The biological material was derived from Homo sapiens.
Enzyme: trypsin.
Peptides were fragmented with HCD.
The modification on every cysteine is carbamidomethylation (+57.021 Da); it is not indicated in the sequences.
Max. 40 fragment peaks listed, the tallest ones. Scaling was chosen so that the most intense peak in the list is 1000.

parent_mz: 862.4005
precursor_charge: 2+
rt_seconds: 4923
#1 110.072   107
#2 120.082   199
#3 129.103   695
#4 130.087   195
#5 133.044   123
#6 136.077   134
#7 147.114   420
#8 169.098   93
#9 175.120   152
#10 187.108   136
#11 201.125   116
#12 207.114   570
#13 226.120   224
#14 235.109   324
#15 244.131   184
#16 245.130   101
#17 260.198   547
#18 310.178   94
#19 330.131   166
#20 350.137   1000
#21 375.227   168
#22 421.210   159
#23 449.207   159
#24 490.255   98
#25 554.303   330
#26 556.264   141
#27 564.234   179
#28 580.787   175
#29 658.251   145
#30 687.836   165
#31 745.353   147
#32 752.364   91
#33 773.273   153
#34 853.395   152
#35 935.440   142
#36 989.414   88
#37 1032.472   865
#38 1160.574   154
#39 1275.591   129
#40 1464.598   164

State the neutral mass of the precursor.
Take the m/z, subtract 1.00728, multiply what remains by 2, and you get 1722.786 Da.

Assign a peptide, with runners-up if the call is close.
1. SFDVN(+0.98)KPGCEVDDLK (prob. 99%)

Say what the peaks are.
F immonium at 120.082, y1-H2O at 129.103, y1-NH3 at 130.087, C(cam) immonium at 133.044, y1 at 147.114, a2 at 207.114, b2 at 235.109, int(N(+0.98)K) at 244.131, y2 at 260.198, int(DVN(+0.98)) at 330.131, b3 at 350.137, y3 at 375.227, a4 at 421.210, b4 at 449.207, y4 at 490.255, b5 at 564.234, y10++ at 580.787, int(PGCEVD) at 658.251, y12++ at 687.836, y13++ at 745.353, precursor-H2O++ at 853.395, b9-NH3 at 989.414, y9 at 1032.472, y10 at 1160.574, y11 at 1275.591, b13 at 1464.598

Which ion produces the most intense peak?
The peak at m/z 350.137 is the ion b3, which here means the first 3 residues (SFD), charge 1+.

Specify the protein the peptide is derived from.
Eukaryotic translation initiation factor 2 subunit 3B (EIF2S3B, Q2VIR3), residues 261 to 275 (shared; other genes: 1).

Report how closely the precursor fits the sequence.
Calc. m/z 862.3958, error +5.4 ppm.

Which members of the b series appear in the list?
b2, b3, b4, b5 and b13.